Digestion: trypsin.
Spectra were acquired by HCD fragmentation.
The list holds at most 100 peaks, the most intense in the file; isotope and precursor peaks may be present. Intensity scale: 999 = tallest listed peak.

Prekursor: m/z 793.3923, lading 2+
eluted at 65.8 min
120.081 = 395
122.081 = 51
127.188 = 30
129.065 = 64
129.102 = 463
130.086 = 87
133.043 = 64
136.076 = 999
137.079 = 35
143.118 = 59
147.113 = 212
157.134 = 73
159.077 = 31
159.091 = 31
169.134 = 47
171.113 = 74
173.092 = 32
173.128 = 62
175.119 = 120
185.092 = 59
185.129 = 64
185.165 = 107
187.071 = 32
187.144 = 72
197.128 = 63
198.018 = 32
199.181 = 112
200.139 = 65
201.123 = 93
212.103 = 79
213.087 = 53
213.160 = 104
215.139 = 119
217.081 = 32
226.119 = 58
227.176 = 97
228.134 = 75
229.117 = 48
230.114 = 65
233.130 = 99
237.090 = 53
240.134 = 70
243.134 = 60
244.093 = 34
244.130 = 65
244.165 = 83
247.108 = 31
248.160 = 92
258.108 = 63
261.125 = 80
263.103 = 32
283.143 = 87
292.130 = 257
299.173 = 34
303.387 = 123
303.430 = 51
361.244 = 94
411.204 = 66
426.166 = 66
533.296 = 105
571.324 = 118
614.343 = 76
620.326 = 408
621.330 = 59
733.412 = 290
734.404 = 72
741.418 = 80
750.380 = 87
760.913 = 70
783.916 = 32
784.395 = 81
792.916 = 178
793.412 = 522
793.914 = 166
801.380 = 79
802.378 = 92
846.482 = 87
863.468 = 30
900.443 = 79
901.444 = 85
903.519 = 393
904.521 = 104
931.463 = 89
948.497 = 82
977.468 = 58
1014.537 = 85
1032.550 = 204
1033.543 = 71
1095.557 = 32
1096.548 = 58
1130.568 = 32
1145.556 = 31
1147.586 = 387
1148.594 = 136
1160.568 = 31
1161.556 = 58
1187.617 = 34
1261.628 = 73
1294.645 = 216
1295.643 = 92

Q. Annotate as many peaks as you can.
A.
147.113  y1
248.160  y2
361.244  y3
533.296  y5
620.326  y6
733.412  y7
846.482  y8
903.519  y9
1032.550  y10
1147.586  y11
1294.645  y12
129.065  b2
292.130  b3
129.102  y1-H2O
130.086  y1-NH3
1014.537  y10-H2O
1130.568  y11-NH3
784.395  p-H2O^2+
143.118  int GL-CO
159.077  int EG-CO
171.113  int GL
173.128  int IS-CO
187.071  int EG
187.144  int LT-CO
197.128  int LT-H2O
199.181  int LI-CO
201.123  int IS
215.139  int LT
227.176  int LI
229.117  int DL
263.103  int FD
426.166  int YFD
120.081  immonium F
136.076  immonium Y
137.079  immonium Y M+1
621.330  y6 M+1
904.521  y9 M+1
1148.594  y11 M+1
1295.643  y12 M+1

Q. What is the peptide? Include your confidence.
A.
1. AGYFDEGLISGDLTK (confidence 0.99)

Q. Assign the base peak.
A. Peak at m/z 136.076, assigned immonium Y: the immonium ion of tyrosine.

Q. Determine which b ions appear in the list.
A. b2 and b3.

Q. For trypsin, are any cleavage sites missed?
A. It has none.